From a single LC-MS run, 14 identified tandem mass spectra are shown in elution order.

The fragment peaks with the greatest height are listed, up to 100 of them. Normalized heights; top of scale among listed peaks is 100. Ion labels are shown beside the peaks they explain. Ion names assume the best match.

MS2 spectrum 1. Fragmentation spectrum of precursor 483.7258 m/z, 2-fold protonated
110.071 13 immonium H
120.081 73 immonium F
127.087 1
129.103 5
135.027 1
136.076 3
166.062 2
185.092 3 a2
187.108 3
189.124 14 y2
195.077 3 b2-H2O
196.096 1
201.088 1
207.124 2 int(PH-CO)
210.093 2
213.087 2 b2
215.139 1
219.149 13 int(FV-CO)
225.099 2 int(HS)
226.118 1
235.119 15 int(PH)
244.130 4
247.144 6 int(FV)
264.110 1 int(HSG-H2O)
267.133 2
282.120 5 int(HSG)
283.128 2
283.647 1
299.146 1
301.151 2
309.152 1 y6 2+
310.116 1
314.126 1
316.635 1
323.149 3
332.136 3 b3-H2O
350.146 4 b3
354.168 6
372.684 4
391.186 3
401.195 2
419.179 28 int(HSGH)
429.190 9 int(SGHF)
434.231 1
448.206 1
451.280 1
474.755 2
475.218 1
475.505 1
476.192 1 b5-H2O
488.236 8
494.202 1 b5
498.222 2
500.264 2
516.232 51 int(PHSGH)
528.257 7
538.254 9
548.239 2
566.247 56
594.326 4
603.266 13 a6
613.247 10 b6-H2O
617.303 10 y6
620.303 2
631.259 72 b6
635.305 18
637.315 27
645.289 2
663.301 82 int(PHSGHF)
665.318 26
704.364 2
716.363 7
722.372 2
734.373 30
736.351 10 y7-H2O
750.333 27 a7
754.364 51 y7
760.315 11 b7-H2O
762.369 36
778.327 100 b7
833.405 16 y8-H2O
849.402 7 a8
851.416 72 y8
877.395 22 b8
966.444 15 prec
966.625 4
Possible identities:
1) DPHSGHFVA [secure]
Organism: Homo sapiens; Precursor neutral mass: 965.437 Da

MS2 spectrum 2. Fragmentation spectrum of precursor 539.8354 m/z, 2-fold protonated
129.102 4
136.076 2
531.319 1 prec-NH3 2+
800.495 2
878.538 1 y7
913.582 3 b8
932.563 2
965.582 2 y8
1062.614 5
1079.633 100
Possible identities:
1) ISKKINTKF [probable]
Organism: Homo sapiens; Precursor neutral mass: 1077.656 Da

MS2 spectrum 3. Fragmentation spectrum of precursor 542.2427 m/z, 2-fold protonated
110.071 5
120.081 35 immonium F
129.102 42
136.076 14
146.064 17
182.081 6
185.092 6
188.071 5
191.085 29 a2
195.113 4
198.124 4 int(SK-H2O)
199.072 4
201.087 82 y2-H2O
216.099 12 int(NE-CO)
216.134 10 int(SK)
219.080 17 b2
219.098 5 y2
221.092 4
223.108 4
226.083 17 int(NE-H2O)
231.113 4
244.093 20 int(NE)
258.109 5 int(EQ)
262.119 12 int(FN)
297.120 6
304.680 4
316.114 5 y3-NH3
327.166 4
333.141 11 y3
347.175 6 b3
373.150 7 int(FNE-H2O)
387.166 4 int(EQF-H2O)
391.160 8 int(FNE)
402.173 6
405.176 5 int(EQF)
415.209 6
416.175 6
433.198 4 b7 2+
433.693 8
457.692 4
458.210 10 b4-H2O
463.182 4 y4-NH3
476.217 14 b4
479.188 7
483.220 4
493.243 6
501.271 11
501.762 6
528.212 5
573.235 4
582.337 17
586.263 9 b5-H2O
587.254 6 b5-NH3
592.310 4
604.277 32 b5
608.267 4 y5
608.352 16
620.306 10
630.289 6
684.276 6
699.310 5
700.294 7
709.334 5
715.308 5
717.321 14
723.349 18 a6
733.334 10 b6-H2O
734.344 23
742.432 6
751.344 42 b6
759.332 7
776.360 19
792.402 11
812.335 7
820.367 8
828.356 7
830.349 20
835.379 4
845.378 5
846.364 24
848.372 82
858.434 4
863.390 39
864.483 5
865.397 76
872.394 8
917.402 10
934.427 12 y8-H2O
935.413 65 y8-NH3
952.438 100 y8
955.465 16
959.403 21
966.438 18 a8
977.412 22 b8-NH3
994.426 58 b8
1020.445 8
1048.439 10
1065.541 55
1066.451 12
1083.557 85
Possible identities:
1) MSKEQFNEA [secure]
Organism: Homo sapiens; Precursor neutral mass: 1082.471 Da

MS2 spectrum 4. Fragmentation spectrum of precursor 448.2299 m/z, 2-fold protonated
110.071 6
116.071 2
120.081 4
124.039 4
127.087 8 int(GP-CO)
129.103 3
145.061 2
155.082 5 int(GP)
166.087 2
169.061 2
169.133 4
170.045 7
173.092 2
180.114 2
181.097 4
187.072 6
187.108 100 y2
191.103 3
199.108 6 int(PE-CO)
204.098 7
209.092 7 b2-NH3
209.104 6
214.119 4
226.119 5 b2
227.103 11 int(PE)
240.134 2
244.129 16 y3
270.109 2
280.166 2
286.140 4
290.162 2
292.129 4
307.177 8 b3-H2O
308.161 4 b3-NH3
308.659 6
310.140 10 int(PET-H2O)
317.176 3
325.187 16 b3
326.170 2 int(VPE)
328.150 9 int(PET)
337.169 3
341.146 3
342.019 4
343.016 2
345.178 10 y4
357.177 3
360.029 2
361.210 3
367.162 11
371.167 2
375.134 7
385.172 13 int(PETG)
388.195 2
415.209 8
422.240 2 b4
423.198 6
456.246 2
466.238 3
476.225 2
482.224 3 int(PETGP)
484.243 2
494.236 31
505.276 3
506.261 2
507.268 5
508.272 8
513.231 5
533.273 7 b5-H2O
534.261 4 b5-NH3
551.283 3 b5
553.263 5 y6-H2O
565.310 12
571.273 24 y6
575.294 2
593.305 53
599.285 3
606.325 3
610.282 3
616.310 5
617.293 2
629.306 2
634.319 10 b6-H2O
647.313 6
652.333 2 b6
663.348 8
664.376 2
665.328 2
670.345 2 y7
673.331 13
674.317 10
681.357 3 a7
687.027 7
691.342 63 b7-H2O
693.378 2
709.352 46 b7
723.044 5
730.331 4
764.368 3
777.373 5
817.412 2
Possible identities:
1) QPVPETGPA [secure]
Organism: Homo sapiens; Precursor neutral mass: 894.445 Da

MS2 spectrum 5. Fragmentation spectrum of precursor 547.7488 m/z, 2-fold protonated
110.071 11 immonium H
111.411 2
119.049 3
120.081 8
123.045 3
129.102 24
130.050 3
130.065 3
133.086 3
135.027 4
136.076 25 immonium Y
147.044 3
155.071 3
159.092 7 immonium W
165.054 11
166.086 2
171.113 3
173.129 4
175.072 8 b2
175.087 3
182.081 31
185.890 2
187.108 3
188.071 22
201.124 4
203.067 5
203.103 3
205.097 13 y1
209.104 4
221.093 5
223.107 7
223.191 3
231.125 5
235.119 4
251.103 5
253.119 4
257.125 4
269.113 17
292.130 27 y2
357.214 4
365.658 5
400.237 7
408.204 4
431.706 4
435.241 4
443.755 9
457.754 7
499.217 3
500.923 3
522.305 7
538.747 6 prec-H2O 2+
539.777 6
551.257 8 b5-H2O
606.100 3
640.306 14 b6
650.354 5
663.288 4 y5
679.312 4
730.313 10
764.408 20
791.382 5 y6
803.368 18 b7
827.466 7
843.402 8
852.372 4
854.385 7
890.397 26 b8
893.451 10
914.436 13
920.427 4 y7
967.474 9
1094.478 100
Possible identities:
1) SSEKHAYSW [secure]
Organism: Homo sapiens; Precursor neutral mass: 1093.483 Da
Probable second peptide in the scan: DSENQRLAY, 2+, precursor 548.26. Ions: 182.081 = y1 | 203.067 = b2 | 253.119 = y2 | 522.305 = y4 | 730.313 = b6 | 764.408 = y6 | 843.402 = b7 | 893.451 = y7 | 914.436 = b8

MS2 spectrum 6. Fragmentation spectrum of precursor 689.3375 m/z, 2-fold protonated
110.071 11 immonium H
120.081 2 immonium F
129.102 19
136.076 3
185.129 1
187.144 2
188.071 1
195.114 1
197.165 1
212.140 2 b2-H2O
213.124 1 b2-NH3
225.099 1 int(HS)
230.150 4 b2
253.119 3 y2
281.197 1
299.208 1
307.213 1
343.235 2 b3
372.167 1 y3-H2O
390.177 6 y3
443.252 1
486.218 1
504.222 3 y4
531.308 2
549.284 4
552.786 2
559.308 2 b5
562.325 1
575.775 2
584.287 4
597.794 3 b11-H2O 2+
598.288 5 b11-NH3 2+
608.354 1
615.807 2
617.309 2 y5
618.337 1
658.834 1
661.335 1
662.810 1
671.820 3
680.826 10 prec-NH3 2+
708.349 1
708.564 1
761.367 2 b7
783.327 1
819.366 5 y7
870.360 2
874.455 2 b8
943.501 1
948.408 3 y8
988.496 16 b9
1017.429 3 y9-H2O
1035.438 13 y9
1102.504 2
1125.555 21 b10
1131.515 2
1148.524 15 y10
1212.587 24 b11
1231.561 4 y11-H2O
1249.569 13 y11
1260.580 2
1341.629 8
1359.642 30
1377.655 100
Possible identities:
1) KTISESDLNHSF [secure]
Organism: Homo sapiens; Precursor neutral mass: 1376.660 Da

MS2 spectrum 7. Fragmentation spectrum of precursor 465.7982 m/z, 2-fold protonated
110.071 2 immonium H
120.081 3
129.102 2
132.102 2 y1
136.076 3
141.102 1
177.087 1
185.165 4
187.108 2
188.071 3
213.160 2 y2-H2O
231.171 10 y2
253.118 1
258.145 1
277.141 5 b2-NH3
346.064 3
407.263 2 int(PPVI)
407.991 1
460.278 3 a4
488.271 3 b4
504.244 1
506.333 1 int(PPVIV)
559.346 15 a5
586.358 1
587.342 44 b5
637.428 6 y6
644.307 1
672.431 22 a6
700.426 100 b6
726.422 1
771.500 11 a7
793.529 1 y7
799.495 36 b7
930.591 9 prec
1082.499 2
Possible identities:
1) HRPPVIVL [secure]
Organism: Homo sapiens; Precursor neutral mass: 929.582 Da

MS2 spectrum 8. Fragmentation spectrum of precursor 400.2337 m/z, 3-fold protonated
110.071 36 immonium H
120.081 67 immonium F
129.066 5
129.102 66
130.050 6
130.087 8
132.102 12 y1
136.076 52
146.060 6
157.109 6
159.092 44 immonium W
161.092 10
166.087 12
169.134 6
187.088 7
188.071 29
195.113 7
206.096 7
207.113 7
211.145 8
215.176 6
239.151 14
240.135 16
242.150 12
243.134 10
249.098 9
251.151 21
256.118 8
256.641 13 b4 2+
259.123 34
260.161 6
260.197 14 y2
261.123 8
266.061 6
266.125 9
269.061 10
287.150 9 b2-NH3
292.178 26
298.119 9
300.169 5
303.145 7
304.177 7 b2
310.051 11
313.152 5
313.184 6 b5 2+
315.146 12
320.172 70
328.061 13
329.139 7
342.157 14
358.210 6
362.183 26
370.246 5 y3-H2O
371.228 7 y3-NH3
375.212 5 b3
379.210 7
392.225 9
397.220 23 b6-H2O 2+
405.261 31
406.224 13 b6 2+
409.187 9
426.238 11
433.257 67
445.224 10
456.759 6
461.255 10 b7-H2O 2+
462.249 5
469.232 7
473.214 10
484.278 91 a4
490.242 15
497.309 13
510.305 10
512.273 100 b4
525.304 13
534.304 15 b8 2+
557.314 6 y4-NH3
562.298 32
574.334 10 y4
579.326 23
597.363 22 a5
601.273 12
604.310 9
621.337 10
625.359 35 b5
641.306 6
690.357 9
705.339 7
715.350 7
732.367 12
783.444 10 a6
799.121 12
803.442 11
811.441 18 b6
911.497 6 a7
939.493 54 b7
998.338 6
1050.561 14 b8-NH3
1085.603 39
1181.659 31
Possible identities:
1) FRAHLWQKI [secure]
Organism: Homo sapiens; Precursor neutral mass: 1197.679 Da
Probable second peptide in the scan: RYLEQLHQL, 3+, precursor 400.56. Ions: 260.161 = y2 | 320.172 = b2 | 433.257 = b3 | 510.305 = y4 | 562.298 = b4 | 690.357 = b5 | 803.442 = b6

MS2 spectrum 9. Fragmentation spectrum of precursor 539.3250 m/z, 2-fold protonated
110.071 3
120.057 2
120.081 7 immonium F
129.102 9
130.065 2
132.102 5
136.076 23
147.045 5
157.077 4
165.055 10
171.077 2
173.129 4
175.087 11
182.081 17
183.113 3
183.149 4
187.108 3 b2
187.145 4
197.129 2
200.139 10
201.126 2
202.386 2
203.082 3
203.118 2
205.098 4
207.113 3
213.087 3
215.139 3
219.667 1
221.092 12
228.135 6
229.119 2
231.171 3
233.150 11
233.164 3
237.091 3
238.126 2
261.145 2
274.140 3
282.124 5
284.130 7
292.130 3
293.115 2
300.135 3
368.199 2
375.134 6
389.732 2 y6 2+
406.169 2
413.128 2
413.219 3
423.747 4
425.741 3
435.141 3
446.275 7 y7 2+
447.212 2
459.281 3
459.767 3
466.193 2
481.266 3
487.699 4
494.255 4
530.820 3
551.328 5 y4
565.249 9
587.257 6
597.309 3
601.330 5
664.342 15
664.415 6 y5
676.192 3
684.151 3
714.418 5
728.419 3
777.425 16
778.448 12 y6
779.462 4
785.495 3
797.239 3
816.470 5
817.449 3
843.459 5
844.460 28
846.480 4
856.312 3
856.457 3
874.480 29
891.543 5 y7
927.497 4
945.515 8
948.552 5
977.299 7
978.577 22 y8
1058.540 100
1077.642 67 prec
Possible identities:
1) VSLNLTRKF [probable]
Organism: Homo sapiens; Precursor neutral mass: 1076.635 Da

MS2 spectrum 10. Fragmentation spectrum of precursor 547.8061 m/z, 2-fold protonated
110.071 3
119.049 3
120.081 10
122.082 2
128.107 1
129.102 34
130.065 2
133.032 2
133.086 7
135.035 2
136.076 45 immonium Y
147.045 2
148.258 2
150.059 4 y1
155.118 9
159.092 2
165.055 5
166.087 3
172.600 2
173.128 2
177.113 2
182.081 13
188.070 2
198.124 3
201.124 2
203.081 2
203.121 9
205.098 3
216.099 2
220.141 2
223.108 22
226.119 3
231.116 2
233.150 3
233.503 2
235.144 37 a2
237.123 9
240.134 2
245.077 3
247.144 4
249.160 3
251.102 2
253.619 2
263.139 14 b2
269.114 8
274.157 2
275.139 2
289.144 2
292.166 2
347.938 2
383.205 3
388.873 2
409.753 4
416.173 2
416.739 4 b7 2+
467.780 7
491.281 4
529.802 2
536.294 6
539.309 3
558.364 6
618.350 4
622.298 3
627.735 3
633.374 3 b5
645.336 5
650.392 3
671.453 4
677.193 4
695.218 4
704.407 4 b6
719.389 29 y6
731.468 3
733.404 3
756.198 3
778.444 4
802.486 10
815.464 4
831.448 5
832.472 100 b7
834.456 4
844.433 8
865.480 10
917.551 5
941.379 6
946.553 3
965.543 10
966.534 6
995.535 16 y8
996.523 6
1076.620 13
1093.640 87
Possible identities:
1) VYITRAQLM [secure]
Organism: Homo sapiens; Precursor neutral mass: 1093.598 Da
Probable second peptide in the scan: VMSQALKATF, 2+, precursor 548.30. Ions: 166.087 = y1 | 231.116 = b2 | 650.392 = y6 | 778.444 = y7 | 865.480 = y8 | 996.523 = y9

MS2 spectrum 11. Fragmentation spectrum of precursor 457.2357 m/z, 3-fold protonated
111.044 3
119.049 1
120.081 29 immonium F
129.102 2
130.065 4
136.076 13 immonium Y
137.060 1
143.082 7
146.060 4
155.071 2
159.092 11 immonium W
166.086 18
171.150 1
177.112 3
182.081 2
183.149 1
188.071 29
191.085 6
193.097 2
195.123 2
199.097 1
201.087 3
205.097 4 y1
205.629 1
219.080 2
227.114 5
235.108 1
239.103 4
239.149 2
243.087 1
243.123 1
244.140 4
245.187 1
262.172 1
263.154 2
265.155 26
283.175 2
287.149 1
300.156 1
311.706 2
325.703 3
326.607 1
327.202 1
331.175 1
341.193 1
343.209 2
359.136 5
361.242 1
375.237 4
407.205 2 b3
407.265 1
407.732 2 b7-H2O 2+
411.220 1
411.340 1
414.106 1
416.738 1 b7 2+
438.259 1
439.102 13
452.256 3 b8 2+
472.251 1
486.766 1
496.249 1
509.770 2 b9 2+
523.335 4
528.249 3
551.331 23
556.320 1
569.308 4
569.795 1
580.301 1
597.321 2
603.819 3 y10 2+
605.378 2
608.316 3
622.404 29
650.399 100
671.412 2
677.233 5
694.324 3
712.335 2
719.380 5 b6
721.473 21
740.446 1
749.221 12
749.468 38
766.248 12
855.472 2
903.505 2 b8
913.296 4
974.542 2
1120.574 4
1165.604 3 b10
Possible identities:
1) YSRPSKLADFW [probable]
Organism: Homo sapiens; Precursor neutral mass: 1368.685 Da

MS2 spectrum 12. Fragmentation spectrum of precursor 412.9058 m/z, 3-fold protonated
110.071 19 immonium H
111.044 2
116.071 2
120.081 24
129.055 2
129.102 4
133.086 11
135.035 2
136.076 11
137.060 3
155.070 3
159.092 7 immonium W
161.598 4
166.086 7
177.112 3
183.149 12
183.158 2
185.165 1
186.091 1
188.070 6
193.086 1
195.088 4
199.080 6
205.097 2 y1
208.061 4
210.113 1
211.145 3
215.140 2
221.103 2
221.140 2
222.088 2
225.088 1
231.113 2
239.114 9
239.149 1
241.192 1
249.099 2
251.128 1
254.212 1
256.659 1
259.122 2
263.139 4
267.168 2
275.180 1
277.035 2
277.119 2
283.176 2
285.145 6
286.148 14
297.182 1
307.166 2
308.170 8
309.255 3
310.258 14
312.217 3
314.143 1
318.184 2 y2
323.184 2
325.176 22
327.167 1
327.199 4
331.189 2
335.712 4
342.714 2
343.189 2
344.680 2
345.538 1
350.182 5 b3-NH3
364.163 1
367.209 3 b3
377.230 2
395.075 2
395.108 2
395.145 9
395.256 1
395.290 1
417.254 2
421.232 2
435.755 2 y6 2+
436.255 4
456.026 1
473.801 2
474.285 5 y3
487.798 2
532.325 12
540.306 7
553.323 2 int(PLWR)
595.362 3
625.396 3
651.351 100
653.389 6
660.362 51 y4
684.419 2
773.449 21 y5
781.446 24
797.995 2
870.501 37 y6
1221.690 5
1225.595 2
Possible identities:
1) KTHPLWRLW [secure]
Organism: Homo sapiens; Precursor neutral mass: 1235.696 Da

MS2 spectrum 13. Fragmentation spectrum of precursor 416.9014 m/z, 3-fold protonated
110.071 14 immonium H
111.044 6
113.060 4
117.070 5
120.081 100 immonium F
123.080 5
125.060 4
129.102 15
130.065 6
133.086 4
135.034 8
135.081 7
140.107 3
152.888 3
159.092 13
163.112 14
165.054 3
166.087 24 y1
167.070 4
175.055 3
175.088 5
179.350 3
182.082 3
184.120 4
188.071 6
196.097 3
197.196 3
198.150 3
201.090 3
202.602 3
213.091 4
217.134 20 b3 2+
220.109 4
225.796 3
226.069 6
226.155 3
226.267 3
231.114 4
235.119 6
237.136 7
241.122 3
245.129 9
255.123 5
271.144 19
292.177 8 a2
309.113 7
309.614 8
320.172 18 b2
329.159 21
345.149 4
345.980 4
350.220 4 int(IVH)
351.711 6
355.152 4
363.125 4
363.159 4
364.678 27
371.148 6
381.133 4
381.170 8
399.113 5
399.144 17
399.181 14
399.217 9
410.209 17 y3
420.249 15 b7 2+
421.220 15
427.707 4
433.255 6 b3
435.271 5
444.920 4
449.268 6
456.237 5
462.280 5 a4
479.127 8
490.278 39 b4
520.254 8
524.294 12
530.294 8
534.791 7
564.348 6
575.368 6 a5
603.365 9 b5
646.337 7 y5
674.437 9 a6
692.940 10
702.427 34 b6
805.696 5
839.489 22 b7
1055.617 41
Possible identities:
1) RYLGIVHPFF [secure]
Organism: Homo sapiens; Precursor neutral mass: 1247.682 Da

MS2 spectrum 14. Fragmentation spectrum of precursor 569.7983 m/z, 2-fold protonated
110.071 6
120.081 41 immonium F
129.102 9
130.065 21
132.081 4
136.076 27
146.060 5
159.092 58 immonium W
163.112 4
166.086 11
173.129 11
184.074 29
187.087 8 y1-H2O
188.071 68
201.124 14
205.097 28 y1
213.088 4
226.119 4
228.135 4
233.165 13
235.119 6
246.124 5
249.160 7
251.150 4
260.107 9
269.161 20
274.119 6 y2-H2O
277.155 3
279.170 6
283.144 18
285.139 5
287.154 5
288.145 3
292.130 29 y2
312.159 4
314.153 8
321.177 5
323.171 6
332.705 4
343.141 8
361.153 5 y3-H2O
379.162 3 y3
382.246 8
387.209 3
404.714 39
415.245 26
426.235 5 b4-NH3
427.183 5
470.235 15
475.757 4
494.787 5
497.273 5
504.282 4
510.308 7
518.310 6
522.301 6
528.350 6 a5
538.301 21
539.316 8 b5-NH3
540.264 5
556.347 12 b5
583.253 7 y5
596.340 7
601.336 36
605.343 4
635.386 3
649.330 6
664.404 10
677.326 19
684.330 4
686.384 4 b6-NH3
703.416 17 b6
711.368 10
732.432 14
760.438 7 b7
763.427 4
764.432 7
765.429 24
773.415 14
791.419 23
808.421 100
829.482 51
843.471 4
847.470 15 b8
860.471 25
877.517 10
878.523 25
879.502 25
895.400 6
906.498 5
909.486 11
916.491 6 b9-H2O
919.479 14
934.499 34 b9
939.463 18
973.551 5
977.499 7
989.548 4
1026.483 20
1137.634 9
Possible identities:
1) KSLNIFGSSW [secure]
Precursor neutral mass: 1137.582 Da
Probable second peptide in the scan: ISMPDVDLHL, 2+, precursor 570.29. Ions: 201.124 = b2 | 269.161 = y2 | 382.246 = y3 | 497.273 = y4 | 596.340 = y5 | 711.368 = y6 | 808.421 = y7 | 939.463 = y8

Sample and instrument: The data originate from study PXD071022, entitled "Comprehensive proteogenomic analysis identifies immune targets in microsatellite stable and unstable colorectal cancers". Sample: Homo sapiens. Conditions of this sample: material: primary tumor tissue (colon); clinical group: colorectal adenocarcinoma; extract: HLA class I peptides (W6/32 immunoprecipitation). There was no protease digestion in this experiment. MS instrument: Orbitrap Ascend.